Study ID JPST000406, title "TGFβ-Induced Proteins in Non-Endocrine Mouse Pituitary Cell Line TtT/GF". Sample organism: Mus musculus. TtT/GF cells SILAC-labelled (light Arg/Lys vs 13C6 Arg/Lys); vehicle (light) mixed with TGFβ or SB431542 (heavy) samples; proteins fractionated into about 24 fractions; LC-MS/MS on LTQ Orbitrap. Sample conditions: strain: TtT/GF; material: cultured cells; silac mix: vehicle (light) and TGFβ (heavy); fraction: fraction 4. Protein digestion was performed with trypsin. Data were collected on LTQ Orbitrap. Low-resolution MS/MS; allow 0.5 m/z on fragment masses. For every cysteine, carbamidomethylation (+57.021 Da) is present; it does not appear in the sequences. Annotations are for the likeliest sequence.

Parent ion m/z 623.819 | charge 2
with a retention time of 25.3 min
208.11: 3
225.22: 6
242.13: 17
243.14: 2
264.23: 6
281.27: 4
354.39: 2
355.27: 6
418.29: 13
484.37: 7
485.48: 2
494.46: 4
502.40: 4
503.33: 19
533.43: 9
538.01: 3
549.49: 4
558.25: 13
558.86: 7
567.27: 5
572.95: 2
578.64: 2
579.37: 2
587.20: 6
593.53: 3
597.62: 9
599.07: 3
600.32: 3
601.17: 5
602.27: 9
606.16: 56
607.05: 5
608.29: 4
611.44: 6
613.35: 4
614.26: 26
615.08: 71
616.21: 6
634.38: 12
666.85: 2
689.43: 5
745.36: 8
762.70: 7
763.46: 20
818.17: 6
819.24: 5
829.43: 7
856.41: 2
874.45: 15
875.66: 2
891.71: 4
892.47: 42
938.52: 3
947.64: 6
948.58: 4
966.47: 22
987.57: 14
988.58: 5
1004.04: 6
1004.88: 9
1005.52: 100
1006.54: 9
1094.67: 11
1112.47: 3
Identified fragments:
y2	281.27
y3	418.29
y4	533.43
y5	634.38
y6	763.46
y7	892.47
y8	1005.52
y8++	503.33
b2	242.13
b3	355.27
b4	484.37
b5	613.35
b7	829.43
b8	966.47
b9	1094.67
y2-NH3	264.23
y6-H2O	745.36
y7-H2O	874.45
y8-H2O	987.57
b2-NH3	225.22
a8	938.52
parent-H2O++	615.08
b4 isotope	485.48
y8 isotope	1006.54
Proposed peptides:
1) LQLEETDHQK(+6), 0.99
Modified residues: a heavy SILAC label on K10; Molecular formula: C46[13C]6H85N15O20; Theoretical neutral mass: 1245.6297 Da; Cleavages seen: 8 of 9; From protein: Plectin (Plec, Q9QXS1); Observed mass: 1245.623 Da